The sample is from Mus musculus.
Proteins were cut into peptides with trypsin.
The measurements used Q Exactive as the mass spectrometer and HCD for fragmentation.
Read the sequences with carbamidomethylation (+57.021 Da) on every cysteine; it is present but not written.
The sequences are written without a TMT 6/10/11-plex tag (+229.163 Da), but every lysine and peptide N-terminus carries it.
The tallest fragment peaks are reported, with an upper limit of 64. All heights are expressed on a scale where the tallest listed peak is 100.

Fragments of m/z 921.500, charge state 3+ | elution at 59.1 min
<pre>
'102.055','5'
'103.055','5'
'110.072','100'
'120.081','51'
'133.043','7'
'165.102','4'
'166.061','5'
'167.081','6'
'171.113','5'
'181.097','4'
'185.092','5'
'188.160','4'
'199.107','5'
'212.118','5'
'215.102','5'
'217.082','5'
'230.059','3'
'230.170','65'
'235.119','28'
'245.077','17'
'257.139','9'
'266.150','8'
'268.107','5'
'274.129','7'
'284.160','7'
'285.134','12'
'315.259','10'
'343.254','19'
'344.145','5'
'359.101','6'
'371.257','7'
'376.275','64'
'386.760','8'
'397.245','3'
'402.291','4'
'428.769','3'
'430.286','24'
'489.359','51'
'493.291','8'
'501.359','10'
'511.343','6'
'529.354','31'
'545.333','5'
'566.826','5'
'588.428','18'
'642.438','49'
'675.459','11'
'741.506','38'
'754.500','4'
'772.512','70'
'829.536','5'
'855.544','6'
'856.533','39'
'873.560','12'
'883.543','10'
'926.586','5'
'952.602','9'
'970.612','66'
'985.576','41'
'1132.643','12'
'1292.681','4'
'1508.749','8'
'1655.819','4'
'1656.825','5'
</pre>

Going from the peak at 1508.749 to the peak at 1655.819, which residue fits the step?
A gap of 147.070 fits phenylalanine (F), residue mass 147.068.

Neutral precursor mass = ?
The m/z less the proton mass (1.00728), all multiplied by 3, is 2761.478 Da.

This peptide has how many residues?
It contains 20 residues.

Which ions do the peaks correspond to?
102.055 → E immonium
110.072 → H immonium
120.081 → F immonium
133.043 → C(cam) immonium
167.081 → int. PS-H2O
171.113 → int. PT-CO
181.097 → int. PT-H2O
185.092 → int. PS
199.107 → int. PT
215.102 → int. VD
217.082 → int. SE
230.170 → tag ion
235.119 → int. HP
245.077 → int. DE
257.139 → int. FH-CO
266.150 → int. PSV-H2O
284.160 → int. PSV
285.134 → int. FH
315.259 → a1
343.254 → b1
344.145 → int. VDE
376.275 → y1
386.760 → y5 2+
397.245 → int. PSVL
402.291 → a2
428.769 → y6-NH3 2+
430.286 → b2
489.359 → y2
501.359 → a3
511.343 → b3-H2O
529.354 → b3
545.333 → y8-H2O 2+
588.428 → y3
642.438 → b4
675.459 → y4
741.506 → b5
754.500 → y5-H2O
772.512 → y5
855.544 → y6-H2O
856.533 → b6
873.560 → y6
952.602 → y7-H2O
970.612 → y7
985.576 → b7
1132.643 → b8
1292.681 → b9
1508.749 → b11
1655.819 → b12
1656.825 → b12 isotope

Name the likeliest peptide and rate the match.
LSVLVDEFCSEFHPTPSVLK (near certain)

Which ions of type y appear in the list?
y1, y2, y3, y4, y5, y6 and y7.